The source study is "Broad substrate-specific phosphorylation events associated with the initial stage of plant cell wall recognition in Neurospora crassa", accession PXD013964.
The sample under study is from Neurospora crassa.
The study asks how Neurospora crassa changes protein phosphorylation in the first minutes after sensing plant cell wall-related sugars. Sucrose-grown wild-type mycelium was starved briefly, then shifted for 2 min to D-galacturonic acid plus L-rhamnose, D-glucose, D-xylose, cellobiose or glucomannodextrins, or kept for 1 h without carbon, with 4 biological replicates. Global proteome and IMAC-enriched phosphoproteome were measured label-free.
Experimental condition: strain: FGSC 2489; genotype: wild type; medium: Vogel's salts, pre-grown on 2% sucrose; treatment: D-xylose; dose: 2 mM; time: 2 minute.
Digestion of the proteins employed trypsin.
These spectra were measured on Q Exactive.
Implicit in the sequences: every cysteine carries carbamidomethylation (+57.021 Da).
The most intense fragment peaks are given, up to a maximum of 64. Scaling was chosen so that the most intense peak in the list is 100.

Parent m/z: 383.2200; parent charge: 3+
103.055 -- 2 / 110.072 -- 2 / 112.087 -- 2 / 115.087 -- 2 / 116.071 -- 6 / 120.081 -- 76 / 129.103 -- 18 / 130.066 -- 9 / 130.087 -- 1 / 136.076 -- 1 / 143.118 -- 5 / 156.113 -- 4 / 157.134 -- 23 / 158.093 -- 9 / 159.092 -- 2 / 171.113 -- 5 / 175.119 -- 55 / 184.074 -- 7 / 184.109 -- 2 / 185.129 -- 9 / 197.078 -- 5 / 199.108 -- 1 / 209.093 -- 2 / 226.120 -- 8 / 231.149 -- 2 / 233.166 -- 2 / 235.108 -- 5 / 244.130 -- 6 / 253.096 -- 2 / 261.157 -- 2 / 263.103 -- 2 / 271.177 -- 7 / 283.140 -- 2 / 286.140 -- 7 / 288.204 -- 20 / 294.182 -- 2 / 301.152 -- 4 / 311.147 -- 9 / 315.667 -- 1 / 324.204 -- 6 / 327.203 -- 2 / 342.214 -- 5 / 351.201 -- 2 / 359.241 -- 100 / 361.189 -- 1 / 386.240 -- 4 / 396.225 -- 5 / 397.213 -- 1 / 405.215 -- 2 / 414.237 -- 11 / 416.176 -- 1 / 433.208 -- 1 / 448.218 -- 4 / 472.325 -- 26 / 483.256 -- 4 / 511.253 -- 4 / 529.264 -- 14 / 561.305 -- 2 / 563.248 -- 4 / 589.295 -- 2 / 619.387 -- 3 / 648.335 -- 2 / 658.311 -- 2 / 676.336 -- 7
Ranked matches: {"DKGLDFLAIR": "99%"}
Calculated monoisotopic mass: 1146.6397 Da; Mass error: -1.3 ppm; Bonds covered: 8 of 9; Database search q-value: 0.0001; Taxon: Neurospora crassa; Observed mass: 1146.638 Da; Stretches of unproven order: D1-K2
Peaks accounted for: 112.09 immonium R-17; 120.08 immonium F; 143.12 int(GL-28); 157.13 int(LA-28); 158.09 y1-17; 171.11 int(GL); 175.12 y1; 185.13 int(LA); 199.11 b4-17^2; 226.12 b2-18; 235.11 int(DF-28); 244.13 b2; 263.10 int(DF); 271.18 y2-17; 283.14 b3-18; 286.14 int(GLD); 288.20 y2; 301.15 b3; 342.21 y3-17; 359.24 y3; 386.24 a4; 396.23 b4-18; 397.21 b4-17; 414.24 b4; 433.21 int(GLDF); 472.33 y4; 511.25 b5-18; 529.26 b5; 648.34 a6; 676.34 b6